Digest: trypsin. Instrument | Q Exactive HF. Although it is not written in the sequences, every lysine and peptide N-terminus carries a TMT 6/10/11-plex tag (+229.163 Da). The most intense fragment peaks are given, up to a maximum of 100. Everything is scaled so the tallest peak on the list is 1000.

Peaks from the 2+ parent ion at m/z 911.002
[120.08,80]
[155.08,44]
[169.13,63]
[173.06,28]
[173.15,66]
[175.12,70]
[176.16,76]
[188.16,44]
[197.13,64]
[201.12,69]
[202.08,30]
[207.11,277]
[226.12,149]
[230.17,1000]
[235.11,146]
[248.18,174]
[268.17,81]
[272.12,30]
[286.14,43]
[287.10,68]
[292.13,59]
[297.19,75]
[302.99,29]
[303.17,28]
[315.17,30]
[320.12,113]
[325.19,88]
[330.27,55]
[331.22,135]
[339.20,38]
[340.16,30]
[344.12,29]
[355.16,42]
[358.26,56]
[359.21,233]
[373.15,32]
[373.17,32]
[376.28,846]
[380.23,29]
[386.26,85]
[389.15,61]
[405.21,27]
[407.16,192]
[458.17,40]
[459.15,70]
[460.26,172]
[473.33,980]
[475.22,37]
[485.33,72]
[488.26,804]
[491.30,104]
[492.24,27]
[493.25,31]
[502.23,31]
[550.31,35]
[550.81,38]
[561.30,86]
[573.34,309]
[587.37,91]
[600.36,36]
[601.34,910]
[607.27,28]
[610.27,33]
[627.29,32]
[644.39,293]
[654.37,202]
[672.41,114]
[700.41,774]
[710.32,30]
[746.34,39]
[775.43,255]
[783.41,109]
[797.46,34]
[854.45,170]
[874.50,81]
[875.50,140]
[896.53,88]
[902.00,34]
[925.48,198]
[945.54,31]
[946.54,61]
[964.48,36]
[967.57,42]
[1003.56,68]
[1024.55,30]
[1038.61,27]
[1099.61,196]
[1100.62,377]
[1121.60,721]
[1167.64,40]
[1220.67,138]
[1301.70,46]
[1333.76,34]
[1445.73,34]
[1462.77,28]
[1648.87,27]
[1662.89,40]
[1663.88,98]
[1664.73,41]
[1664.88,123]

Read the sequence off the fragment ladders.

With a charge of 2+, the precursor at m/z 911.002 amounts to 1819.989 Da as a neutral molecule.

y series, read from the C-terminus, starting from water plus a proton (19.018):
y1 376.28: +357.26 = K(+229.16)
y2 491.30: +115.02 = D
y3 654.37: +163.07 = Y
y4 783.41: +129.04 = E
y5 854.45: +71.04 = A
y6 925.48: +71.03 = A
y7 1024.55: +99.07 = V
y8 1121.60: +97.05 = P
y9 1220.67: +99.07 = V
y10 1333.76: +113.09 = L/I
Last y -> MH+ (whole peptide): 487.24 = a mass that would fit E + E, after taking off the terminal +229.16

b ions in order from the N-terminus, measured from a proton (1.007):
b1 359.21: +358.20 = E with the terminal +229.16
b2 488.26: +129.05 = E
b3 601.34: +113.08 = L/I
b4 700.41: +99.07 = V
b5 797.46: +97.05 = P
b6 896.53: +99.07 = V
b7 967.57: +71.04 = A
b8 1038.61: +71.04 = A
b9 1167.64: +129.03 = E
b11 1445.73: +278.09 = a gap that could be D + Y, or F + M, or M + M(+15.99)
From the end of the b ladder to the whole peptide (MH+, less water): 357.26 = K(+229.16)

The match is the peptide EEIVPVAAEYDK. Its calculated mass is 1819.997 Da. Telling L from I takes more than these masses.

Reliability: 99%
Peak identities: internal VP-CO at 169.13; internal VP at 197.13; cleaved tag at 230.17; internal PVA at 268.17; internal AAE at 272.12; a1 at 331.22; internal PVAA at 339.20; y1-H2O at 358.26; b1 at 359.21; y1 at 376.28; a2 at 460.26; b2 at 488.26; y2 at 491.30; a3 at 573.34; b3 at 601.34; y3 at 654.37; a4 at 672.41; b4 at 700.41; y4 at 783.41; b5 at 797.46; y5 at 854.45; b6 at 896.53; prec-H2O++ at 902.00; y6 at 925.48; b7 at 967.57; y7 at 1024.55; b8 at 1038.61; y8 at 1121.60; b9 at 1167.64; y9 at 1220.67; y10 at 1333.76; b11 at 1445.73